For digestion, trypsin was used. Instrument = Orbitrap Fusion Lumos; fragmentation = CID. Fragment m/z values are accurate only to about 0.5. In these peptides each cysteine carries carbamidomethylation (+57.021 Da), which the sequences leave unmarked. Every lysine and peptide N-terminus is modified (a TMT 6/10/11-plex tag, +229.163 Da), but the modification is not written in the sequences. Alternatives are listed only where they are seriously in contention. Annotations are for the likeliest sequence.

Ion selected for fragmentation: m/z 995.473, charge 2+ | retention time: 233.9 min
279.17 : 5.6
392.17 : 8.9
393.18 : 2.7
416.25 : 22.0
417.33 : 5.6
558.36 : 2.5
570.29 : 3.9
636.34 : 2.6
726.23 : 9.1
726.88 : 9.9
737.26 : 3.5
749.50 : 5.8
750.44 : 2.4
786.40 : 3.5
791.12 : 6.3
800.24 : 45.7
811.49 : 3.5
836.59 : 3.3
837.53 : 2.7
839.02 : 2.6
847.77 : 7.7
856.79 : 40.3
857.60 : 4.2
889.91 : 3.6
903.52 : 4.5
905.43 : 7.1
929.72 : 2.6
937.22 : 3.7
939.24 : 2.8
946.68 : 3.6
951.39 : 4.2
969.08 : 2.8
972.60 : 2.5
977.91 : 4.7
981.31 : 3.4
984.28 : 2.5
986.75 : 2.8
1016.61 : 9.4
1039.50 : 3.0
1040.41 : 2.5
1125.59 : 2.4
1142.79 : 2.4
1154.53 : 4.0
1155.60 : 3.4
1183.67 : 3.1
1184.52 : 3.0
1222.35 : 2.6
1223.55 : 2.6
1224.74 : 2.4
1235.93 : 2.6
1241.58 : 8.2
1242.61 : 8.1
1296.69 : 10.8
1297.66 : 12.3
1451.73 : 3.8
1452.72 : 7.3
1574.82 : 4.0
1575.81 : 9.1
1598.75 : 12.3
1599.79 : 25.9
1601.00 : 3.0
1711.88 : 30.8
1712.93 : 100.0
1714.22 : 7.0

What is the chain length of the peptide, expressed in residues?
16 amino acid residues.

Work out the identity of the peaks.
279.17 y_2, 392.17 y_3, 393.18 y_3 13C, 416.25 b_2, 417.33 b_2 13C, 570.29 b_4, 749.50 y_6, 750.44 y_6 13C, 836.59 y_7, 1039.50 b_8, 1040.41 b_8 13C, 1154.53 b_9, 1155.60 b_9 13C, 1241.58 b_10, 1242.61 b_10 13C, 1451.73 b_12, 1574.82 y_14, 1598.75 b_13, 1711.88 b_14

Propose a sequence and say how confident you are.
- GEPGPPDCDSPLFLPY	99%